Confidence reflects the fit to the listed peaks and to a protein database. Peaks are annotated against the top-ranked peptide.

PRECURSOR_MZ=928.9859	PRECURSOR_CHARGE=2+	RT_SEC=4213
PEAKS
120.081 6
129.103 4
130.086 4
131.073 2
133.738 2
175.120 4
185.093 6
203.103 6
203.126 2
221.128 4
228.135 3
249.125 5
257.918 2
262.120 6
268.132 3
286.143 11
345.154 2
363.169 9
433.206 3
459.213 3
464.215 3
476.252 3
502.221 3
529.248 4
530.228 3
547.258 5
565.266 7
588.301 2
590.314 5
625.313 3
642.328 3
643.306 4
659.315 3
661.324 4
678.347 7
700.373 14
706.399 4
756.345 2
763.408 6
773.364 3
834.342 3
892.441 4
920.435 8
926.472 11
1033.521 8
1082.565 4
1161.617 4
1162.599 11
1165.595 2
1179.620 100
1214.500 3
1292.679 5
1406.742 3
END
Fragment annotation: 120.081 -> immonium F, 129.103 -> y1-H2O, 130.086 -> y1-NH3, 185.093 -> b2-H2O, 203.103 -> b2, 221.128 -> int(TF-CO), 228.135 -> int(NI), 249.125 -> int(TF), 262.120 -> int(FN), 286.143 -> b3-H2O, 345.154 -> int(TFN-H2O), 363.169 -> int(TFN), 433.206 -> b4-H2O, 464.215 -> int(TTFN), 476.252 -> int(TFNI), 547.258 -> b5-H2O, 565.266 -> b5, 590.314 -> y11++, 661.324 -> b6-NH3, 678.347 -> b6, 706.399 -> y6, 763.408 -> y7, 926.472 -> y8, 1082.565 -> y10, 1162.599 -> y11-NH3, 1179.620 -> y11, 1406.742 -> y13
ID: TTTFNIPGVYGNANFLK
Estimated confidence: firm, 99%
Modifications: none; Monoisotopic mass: 1855.9468 Da; Backbone bonds with an ion: 8 of 16; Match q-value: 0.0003; Species: Saccharomyces cerevisiae; Precursor neutral mass: 1855.957 Da

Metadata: Organism(s): Saccharomyces cerevisiae. Experimental condition: material: mitochondria; genotype: wild type; method: Orbitrap Exploris 480, DDA positive mode. enzyme=trypsin. The data were collected using HCD fragmentation.